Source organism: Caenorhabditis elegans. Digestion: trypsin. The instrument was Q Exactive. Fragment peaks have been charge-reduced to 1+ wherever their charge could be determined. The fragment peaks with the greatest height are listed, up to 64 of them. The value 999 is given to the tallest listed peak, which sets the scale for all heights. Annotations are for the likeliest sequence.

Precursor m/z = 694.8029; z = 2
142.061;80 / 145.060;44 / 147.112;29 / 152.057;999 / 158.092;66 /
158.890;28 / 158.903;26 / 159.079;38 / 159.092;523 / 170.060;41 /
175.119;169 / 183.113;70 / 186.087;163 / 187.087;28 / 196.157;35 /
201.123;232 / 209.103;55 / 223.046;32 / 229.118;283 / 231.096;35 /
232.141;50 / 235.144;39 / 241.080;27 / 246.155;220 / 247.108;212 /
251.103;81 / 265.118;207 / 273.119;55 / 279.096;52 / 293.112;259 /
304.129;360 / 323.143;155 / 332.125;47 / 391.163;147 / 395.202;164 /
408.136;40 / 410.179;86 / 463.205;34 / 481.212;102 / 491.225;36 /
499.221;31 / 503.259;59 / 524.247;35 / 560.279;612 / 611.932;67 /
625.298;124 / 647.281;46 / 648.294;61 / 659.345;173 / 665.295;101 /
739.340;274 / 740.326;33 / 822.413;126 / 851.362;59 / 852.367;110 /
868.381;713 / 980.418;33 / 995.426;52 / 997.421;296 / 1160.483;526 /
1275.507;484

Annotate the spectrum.
175.119 -> y1 +R, 232.141 -> y2 +G, 395.202 -> y3 +Y, 524.247 -> y4 +E, 625.298 -> y5 +T, 739.340 -> y6 +N, 868.381 -> y7 +E, 997.421 -> y8 +E, 499.221 -> y8++, 1160.483 -> y9 +Y, 1275.507 -> y10 +D, 229.118 -> b2 +ID, 158.092 -> y1-NH3, 851.362 -> y7-NH3, 201.123 -> a2

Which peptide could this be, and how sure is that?
IDYEENTEYGR, secure, 99%

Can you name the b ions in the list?
b2.

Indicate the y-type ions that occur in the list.
y1, y2, y3, y4, y5, y6, y7, y8, y9 and y10.

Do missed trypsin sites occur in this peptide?
None were missed.